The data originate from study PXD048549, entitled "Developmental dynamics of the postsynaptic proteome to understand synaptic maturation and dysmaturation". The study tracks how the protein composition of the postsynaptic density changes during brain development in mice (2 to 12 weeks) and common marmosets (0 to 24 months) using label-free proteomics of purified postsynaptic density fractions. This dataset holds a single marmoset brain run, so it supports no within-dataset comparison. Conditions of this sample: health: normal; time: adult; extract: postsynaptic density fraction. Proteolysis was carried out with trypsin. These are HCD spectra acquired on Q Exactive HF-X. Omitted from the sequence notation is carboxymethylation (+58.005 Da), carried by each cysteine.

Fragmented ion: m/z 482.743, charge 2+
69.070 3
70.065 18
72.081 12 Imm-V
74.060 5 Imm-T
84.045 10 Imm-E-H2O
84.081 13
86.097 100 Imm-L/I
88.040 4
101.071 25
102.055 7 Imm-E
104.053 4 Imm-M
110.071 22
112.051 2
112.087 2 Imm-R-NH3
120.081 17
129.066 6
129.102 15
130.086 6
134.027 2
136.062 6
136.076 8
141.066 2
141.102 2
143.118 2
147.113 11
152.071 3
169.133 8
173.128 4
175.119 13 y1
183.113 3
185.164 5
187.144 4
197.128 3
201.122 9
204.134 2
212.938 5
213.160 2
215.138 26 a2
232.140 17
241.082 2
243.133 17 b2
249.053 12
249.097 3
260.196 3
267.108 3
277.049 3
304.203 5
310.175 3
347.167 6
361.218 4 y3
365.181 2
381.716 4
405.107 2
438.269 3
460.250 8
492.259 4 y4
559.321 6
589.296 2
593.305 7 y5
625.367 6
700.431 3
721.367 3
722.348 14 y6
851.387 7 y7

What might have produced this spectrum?
IEETMSVR
Match probability: 0.99